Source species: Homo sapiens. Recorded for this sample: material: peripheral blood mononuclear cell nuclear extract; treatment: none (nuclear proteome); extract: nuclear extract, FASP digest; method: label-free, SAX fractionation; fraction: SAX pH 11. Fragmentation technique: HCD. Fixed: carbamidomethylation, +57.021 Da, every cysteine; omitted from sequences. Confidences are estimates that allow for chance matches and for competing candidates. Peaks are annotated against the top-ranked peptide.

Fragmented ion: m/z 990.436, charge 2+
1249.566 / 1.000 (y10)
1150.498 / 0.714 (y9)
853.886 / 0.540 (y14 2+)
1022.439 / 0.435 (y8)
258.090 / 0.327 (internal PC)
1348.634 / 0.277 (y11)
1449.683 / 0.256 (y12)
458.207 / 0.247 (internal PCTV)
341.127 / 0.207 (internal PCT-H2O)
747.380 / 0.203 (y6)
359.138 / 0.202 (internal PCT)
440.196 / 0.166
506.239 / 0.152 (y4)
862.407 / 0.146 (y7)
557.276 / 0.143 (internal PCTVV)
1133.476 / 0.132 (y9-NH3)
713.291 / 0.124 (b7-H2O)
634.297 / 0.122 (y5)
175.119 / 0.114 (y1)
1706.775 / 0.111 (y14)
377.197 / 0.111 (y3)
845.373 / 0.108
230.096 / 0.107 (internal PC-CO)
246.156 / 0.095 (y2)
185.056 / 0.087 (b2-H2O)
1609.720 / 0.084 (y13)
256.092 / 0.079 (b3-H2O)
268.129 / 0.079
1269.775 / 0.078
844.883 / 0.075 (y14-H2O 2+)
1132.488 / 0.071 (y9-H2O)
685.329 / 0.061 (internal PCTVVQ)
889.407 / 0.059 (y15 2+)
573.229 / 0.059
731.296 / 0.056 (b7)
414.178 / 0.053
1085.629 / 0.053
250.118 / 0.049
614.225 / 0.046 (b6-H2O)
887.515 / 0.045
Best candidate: DSAPCTVVQCDLQEMAR
Estimated confidence: 0.99
Modifications: only the fixed ones; Calculated monoisotopic mass: 1978.8547 Da; Protein: Integrin alpha-IIb (ITGA2B, P08514); Protein's organism: Homo sapiens; Measured neutral mass: 1978.857 Da; Residues the ladder does not order: D1-S2